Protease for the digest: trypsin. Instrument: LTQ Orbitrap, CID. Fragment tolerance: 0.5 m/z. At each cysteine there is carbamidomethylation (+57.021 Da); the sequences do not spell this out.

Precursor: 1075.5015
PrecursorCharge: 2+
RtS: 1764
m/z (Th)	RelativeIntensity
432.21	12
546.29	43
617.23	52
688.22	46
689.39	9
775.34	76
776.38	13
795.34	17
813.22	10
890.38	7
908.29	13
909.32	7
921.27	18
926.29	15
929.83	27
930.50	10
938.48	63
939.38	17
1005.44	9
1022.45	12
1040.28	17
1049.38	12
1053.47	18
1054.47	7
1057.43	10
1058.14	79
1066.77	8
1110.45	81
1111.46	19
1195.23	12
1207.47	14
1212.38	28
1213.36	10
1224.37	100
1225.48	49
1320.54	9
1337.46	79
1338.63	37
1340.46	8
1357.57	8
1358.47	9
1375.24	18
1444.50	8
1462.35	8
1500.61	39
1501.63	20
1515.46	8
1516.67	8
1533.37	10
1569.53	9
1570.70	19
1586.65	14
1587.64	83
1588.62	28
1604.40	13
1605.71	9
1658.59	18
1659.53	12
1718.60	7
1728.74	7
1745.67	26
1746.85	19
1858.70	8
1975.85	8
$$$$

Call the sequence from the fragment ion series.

Precursor record: m/z 1075.5015 | charge 2+ | neutral mass 2148.988 Da.

From the C-terminus, the y series, with water plus one proton (19.018) as its origin:
y(n) 432.21: +413.19 = a gap (residues unknown)
y(n) 546.29: +114.08 = N
y(n) 617.23: +70.94 = A
y(n) 688.22: +70.99 = A
y(n) 775.34: +87.12 = S
y(n) 938.48: +163.14 = Y
y(n) 1053.47: +114.99 = D
y(n) 1110.45: +56.98 = G
y(n) 1224.37: +113.92 = N
y(n) 1337.46: +113.09 = L/I
y(n) 1500.61: +163.15 = Y
y(n) 1587.64: +87.03 = S
y(n) 1658.59: +70.95 = A
y(n) 1745.67: +87.08 = S
y(n) 1858.70: +113.03 = L/I
From the final y ion to the full peptide (MH+): 291.30 = a gap that could be C(+57.02) + M, or K/Q + Y

We read the b series from the N-terminus, starting from a proton (1.007):
b(n) 813.22: +812.21 = a gap (residues unknown)
b(n) 926.29: +113.07 = L/I
b(n) 1040.28: +113.99 = N
b(n) 1212.38: +172.10 = a gap that could be A + T, or D + G
b(n) 1462.35: +249.97 = a gap that could be H + L/I, or S + Y
b(n) 1718.60: +256.25 = perhaps K/Q + K/Q
b(n) 1975.85: +257.25 = a gap that could be A + W, or C(+57.02) + P, or E + K/Q, or R + T
How far from the last b ion to MH+ minus water? 156.14 = R

The steps fix [291.30]LSASYLNGDYSAAN[257.25]R, where a mass stands for residues that they leave open. Leu and Ile weigh the same, so both are written L.

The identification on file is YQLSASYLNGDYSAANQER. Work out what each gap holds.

291.30: YQ, 291.122 by calculation
257.25: QE, 257.101 by calculation
Total: 2148.971 Da calculated, 2148.988 Da from the precursor.

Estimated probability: 0.99
Ion assignments: y3 432.21; y4 546.29; y5 617.23; y6 688.22; y6 M+1 689.39; y7 775.34; y7 M+1 776.38; b7-H2O 795.34; b7 813.22; b8-H2O 908.29; b8 926.29; y17++ 929.83; y8 938.48; y8 M+1 939.38; b9-H2O 1022.45; b9 1040.28; y9 1053.47; y9 M+1 1054.47; y10 1110.45; y10 M+1 1111.46; y11-NH3 1207.47; b11 1212.38; b11 M+1 1213.36; y11 1224.37; y11 M+1 1225.48; y12-NH3 1320.54; y12 1337.46; y12 M+1 1338.63; b12-H2O 1357.57; b12-NH3 1358.47; b13-H2O 1444.50; b13 1462.35; y13 1500.61; y13 M+1 1501.63; y14-H2O 1569.53; y14-NH3 1570.70; b15-H2O 1586.65; y14 1587.64; y14 M+1 1588.62; y15 1658.59; y15 M+1 1659.53; b16 1718.60; y16-NH3 1728.74; y16 1745.67; y16 M+1 1746.85; y17 1858.70; b18 1975.85